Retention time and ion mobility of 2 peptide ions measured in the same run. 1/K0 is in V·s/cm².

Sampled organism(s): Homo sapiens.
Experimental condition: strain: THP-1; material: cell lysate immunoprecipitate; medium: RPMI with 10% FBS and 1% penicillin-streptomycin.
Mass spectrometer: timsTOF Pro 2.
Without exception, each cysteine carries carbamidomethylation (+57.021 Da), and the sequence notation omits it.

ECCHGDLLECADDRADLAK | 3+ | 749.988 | 33.6 min | 0.947
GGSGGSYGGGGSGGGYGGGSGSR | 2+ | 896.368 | 14.1 min | 1.001